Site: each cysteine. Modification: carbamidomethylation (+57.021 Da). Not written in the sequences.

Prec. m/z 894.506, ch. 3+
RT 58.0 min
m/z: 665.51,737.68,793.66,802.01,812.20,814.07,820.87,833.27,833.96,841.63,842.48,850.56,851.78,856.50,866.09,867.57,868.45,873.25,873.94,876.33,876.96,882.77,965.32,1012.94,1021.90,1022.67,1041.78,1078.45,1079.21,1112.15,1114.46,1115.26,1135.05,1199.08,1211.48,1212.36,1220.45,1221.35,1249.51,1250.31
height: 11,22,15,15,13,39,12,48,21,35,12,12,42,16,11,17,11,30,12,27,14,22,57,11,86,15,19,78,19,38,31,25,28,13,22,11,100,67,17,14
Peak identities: 665.51 y12(2+), 737.68 y14(2+) +GS, 802.01 y15(2+) +E, 851.78 y16(2+) +V, 965.32 y18(2+) +NL, 1021.90 y19(2+) +L, 1078.45 y20(2+) +I, 1135.05 y21(2+) +L, 1199.08 y22(2+) +Q, 1249.51 y23(2+) +T, 833.27 y23(3+), 867.57 b8, 850.56 b8-NH3, 868.45 b8 13C
Top hit: AITQLILNLVEGSPIKLM(+15.99)DGGAQKR (prob. 90%)
Matched intensity: 41%; Backbone bonds with an ion: 11 of 24

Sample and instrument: Peptides were generated by digestion with trypsin. Instrument: LTQ Orbitrap Elite, CID. The fragment scans are low resolution (about ±0.5 m/z).